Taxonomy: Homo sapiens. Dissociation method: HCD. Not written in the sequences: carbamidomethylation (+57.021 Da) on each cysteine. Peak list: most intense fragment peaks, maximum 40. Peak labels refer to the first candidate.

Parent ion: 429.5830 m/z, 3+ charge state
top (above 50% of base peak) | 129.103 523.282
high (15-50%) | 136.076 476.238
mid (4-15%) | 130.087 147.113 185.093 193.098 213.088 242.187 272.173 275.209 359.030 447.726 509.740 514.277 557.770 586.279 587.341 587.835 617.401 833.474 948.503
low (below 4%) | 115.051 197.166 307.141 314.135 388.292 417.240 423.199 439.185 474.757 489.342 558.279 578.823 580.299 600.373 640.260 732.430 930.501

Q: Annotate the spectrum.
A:
- y1 +K, 147.113
- y2 +K, 275.209
- y3 +L, 388.292
- y4 +T, 489.342
- y5 +Q, 617.401
- y6 +D, 732.430
- y7 +T, 833.474
- y7²⁺, 417.240
- y8 +D, 948.503
- y8²⁺, 474.757
- y9²⁺ +P, 523.282
- b2 +IK, 242.187
- y1-H2O, 129.103
- y1-NH3, 130.087
- y5-NH3, 600.373
- y8-H2O, 930.501
- y9-H2O²⁺, 514.277
- y10-NH3²⁺, 578.823
- int(PDT), 314.135

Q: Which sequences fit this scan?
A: IKPDTDQTLKK [near certain, 99%]

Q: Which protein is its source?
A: Zinc finger protein ubi-d4 (DPF2, Q92785), residues 98 to 108.

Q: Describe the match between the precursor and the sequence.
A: A theoretical m/z of 429.5820 puts the error at +2.3 ppm.